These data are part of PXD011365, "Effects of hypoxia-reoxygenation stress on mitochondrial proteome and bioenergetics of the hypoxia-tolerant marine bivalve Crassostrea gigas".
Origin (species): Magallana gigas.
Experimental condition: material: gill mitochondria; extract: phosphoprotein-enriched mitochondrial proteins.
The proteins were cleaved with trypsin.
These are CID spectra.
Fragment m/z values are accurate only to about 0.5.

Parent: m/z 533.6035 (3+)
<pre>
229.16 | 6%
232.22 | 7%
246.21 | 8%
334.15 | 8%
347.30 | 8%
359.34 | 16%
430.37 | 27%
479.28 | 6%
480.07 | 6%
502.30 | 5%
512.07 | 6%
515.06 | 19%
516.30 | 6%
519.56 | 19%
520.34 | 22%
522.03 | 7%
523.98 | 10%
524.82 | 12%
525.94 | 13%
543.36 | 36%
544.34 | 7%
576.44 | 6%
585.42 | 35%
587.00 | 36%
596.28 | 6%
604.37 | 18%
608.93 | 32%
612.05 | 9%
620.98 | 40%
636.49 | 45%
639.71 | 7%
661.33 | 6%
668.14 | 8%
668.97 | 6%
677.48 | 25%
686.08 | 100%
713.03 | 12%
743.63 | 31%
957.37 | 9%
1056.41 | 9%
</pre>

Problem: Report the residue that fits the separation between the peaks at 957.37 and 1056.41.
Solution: The spacing of 99.04 matches valine (V), whose residue mass is 99.07.

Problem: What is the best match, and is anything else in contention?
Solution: HSGNLSMDDVIAIAR (0.99)

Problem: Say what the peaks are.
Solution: y2-NH3 = 229.16, y2 = 246.21, y3 = 359.34, y4 = 430.37, b9^2+ = 479.28, y9^2+ = 502.30, y5 = 543.36, y5 iso1 = 544.34, b11-H2O^2+ = 576.44, b11^2+ = 585.42, b6 = 596.28, b12-H2O^2+ = 612.05, b12^2+ = 620.98, b13^2+ = 677.48, b14^2+ = 713.03, b9 = 957.37, b10 = 1056.41

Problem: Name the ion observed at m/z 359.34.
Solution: For m/z 359.34, the assignment is y3: the last 3 residues (IAR), charge 1+.

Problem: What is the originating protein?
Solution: Large ribosomal subunit protein uL11 (CGI_10009164, K1Q2L2), residues 100 to 114; number of other genes with the same peptide: 4.

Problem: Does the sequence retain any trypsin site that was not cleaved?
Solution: It has none.

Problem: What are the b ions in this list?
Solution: b6, b9, b10, b11, b12, b13 and b14.